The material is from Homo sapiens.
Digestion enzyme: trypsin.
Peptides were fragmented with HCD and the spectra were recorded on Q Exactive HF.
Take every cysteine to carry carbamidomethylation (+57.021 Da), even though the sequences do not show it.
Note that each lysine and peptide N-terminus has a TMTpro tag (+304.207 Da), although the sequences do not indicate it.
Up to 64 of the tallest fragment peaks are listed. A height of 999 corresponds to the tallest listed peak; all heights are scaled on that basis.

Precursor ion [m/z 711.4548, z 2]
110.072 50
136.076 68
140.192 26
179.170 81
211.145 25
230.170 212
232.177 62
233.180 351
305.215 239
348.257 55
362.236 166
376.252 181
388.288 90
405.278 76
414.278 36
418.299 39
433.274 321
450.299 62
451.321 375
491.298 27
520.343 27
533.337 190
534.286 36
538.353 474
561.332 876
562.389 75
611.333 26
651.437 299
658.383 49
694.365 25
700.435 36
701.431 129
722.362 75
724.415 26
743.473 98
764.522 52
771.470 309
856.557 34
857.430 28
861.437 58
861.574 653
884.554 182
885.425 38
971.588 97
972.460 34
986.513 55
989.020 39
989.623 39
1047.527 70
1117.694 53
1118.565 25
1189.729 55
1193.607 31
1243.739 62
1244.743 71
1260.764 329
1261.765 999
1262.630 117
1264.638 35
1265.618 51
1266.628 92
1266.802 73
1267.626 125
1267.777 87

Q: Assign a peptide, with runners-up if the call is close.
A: GAQPILSK
Est. probability: 99%

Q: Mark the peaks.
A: 211.145 -> int. PI | 305.215 -> whole tag | 362.236 -> b1 | 405.278 -> a2 | 433.274 -> b2 | 451.321 -> y1 | 520.343 -> y2-H2O | 533.337 -> a3 | 538.353 -> y2 | 561.332 -> b3 | 651.437 -> y3 | 658.383 -> b4 | 743.473 -> a5 | 764.522 -> y4 | 771.470 -> b5 | 856.557 -> a6 | 861.574 -> y5 | 884.554 -> b6 | 971.588 -> b7

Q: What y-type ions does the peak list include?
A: y1, y2, y3, y4 and y5.

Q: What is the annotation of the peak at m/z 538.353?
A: Assignment for m/z 538.353: y2, i.e. the last 2 residues (SK), charge 1+.

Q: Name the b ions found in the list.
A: b1, b2, b3, b4, b5, b6 and b7.

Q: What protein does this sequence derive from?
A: Perilipin-3 (PLIN3, O60664), residues 77 to 84.